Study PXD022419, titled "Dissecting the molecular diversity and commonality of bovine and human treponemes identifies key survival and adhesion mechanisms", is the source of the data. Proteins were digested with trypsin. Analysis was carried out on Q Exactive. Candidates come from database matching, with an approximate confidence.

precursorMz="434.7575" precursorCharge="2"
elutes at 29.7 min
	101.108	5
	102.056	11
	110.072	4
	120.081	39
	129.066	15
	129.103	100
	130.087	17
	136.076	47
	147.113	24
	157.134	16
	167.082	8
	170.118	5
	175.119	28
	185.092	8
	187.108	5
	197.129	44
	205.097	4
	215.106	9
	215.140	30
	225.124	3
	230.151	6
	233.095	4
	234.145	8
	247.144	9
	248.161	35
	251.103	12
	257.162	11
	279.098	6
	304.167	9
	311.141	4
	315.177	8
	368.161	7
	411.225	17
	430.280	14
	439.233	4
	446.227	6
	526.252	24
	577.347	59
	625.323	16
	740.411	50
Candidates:
1) KYFGVVR	99%
Precursor error: +4.3 ppm | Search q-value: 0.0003 | Source protein: thioredoxin-dependent peroxiredoxin (ygaF, A0A0B7H0Z3) | Position in protein: 113-119 | Observed mass: 867.500 Da | Residues whose order the peaks leave open: G4-V6
Matched peaks:
- a1, 101.108
- Imm-F, 120.081
- Imm-Y, 136.076
- y1, 175.119
- y2-NH3, 257.162
- FGV internal, 304.167
- YFG internal, 368.161
- y4, 430.280
- b3, 439.233
- y5, 577.347
- y6, 740.411